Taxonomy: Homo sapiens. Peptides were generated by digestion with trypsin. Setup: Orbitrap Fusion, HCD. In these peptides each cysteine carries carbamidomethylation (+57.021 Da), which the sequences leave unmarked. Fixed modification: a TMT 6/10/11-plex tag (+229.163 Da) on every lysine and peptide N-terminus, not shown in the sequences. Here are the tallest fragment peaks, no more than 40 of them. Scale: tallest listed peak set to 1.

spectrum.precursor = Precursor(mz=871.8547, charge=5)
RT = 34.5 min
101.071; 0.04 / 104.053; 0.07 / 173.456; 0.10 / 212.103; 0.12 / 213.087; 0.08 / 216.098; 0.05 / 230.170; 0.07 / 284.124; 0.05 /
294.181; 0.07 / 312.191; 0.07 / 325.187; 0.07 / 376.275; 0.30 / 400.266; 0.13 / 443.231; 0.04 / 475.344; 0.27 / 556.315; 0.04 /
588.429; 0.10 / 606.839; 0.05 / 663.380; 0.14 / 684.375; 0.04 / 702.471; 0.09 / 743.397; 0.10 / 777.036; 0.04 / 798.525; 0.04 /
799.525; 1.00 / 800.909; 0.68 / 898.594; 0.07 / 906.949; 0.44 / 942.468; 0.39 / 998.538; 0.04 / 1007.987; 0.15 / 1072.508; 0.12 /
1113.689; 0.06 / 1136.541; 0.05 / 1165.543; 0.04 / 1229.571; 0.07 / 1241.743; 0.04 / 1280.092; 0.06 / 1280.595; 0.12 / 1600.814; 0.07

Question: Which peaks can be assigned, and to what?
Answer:
- Q immonium, 101.071
- M immonium, 104.053
- internal PN, 212.103
- internal DP, 213.087
- internal QS, 216.098
- tag ion, 230.170
- internal PDA, 284.124
- internal TPL-H2O, 294.181
- internal TPL, 312.191
- internal PVQ, 325.187
- y1, 376.275
- y5(2+), 400.266
- internal PLTM, 443.231
- y2, 475.344
- internal PLTML, 556.315
- y3, 588.429
- b8(2+), 606.839
- b9(2+), 663.380
- internal PLTMLQ, 684.375
- y4, 702.471
- b10(2+), 743.397
- y5, 799.525
- b11(2+), 800.909
- y6, 898.594
- b13(2+), 906.949
- b14(2+), 942.468
- b15(2+), 1007.987
- b16(2+), 1072.508
- y8, 1113.689
- b17(2+), 1136.541
- b19(2+), 1229.571
- y9, 1241.743
- b20(2+), 1280.092
- b20(2+) iso1, 1280.595
- b11, 1600.814

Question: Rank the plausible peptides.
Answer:
* QTRPVQSWLCDPDAMEQGETPLTMLQSQVPNIVK (prob. 0.99)

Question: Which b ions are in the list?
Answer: b8, b9, b10, b11, b13, b14, b15, b16, b17, b19 and b20.

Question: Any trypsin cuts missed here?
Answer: Zero.